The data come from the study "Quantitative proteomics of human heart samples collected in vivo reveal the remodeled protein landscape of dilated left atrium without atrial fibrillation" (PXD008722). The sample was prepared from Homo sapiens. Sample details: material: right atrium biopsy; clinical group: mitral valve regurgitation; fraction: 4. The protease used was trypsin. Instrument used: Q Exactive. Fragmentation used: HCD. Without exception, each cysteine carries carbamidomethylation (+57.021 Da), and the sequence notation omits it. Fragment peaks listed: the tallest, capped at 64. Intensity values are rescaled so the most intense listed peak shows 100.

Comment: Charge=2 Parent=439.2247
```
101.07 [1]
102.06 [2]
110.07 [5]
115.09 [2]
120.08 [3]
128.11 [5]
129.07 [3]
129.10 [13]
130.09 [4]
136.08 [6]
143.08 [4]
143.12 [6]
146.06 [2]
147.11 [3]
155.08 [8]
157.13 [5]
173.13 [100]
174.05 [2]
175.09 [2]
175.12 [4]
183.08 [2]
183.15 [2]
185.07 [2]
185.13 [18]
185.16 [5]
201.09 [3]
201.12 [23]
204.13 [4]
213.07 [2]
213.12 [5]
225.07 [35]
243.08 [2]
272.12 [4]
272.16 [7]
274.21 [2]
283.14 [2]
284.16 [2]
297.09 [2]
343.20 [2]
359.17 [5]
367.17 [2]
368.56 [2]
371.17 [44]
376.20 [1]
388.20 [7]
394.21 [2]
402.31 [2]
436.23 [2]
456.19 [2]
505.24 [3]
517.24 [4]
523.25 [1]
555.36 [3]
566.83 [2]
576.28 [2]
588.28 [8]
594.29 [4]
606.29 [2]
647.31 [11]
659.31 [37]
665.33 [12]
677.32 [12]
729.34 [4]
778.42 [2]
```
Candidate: SLAAQMEK - fairly confident, 85%
Modifications: none | Formula: C36H64N10O13S | Backbone bonds with an ion: 4 of 7 | Protein: CWF19-like protein 2 (CWF19L2, Q2TBE0) | Protein positions: 667-674 | Taxon: Homo sapiens | Precursor neutral mass: 876.435 Da | Order taken from the database: S1-L2, Q5-E7
Matched peaks:
  101.07 Q immonium
  102.06 E immonium
  115.09 int AA-CO
  129.10 y1-H2O
  130.09 y1-NH3
  143.08 int AA
  147.11 y1
  157.13 int LA-CO
  173.13 a2
  185.13 int LA
  201.12 b2
  272.16 b3
  343.20 b4
  517.24 y4-H2O
  588.28 y5-H2O
  606.29 y5
  659.31 y6-H2O
  677.32 y6